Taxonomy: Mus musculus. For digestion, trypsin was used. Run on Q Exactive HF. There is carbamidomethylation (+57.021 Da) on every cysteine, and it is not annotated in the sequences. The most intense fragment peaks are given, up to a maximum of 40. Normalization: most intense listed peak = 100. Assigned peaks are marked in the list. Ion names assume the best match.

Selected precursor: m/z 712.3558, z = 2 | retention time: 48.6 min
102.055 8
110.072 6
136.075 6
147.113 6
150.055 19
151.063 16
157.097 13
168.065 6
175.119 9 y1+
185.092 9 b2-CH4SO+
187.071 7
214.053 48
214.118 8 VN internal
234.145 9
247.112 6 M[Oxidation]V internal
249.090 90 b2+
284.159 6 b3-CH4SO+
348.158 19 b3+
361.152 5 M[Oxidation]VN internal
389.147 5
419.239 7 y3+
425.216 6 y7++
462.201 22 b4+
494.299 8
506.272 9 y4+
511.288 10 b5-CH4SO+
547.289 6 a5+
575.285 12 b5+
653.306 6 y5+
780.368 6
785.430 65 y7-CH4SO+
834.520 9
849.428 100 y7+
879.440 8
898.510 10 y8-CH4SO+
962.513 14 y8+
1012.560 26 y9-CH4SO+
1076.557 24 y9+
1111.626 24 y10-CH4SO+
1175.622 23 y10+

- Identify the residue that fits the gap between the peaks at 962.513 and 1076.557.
  The match is asparagine (N): gap 114.044, residue mass 114.043.

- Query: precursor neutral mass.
  First m/z − 1.00728, then × 2: 1422.697 Da.

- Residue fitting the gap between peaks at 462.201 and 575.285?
  The distance between the peaks is 113.084, which fits the residue mass of leucine or isoleucine (L/I), 113.084.

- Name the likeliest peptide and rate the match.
  1) TM[Oxidation]VNLPVM[Oxidation]SPFR (almost certain)

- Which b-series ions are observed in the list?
  b2, b3, b4 and b5.

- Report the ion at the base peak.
  Peak at m/z 849.428, assigned y7+: the last 7 residues (PVMSPFR), charge 1+.

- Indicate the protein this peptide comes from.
  Inositol-trisphosphate 3-kinase A (Itpka, Q8R071), residues 170 to 181.

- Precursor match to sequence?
  Referenced to the computed m/z of 712.3572, the error is -2.0 ppm.